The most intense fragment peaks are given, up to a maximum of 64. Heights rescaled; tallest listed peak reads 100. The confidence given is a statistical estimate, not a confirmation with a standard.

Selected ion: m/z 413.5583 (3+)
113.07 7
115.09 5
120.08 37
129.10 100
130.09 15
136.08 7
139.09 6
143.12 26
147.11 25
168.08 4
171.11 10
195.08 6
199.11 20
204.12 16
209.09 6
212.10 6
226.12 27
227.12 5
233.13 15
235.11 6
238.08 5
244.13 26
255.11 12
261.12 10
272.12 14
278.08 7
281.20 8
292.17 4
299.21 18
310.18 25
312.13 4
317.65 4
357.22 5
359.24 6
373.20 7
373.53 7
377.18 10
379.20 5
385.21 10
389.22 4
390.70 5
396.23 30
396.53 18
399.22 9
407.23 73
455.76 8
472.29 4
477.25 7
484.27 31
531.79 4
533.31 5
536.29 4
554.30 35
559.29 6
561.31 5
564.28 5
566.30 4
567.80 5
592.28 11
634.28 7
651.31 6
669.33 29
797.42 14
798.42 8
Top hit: N[+0.9840]RGLKDFPYK [very strong]
PTMs: deamidation on N1; Formula: C57H87N15O16; Theoretical neutral mass: 1237.6455 Da; Intensity explained: 65%; Order taken from the database: N1-R2
Peak assignments:
147.11 y1
310.18 y2
407.23 y3
204.12 y3^2
554.30 y4
669.33 y5
797.42 y6
399.22 y6^2
455.76 y7^2
484.27 y8^2
129.10 y1-H2O
130.09 y1-NH3
292.17 y2-H2O
389.22 y3-H2O
536.29 y4-H2O
651.31 y5-H2O
390.70 y6-NH3^2
255.11 b2-NH3
312.13 b3-NH3
143.12 internal-GL-CO
171.11 internal-GL
233.13 internal-PY-CO
244.13 internal-KD
261.12 internal-PY
299.21 internal-GLK
357.22 internal-LKD
120.08 imm. F
136.08 imm. Y

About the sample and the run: The specimen is from Homo sapiens. Enzymatic digestion was performed using trypsin. MS2 fragmentation method: HCD.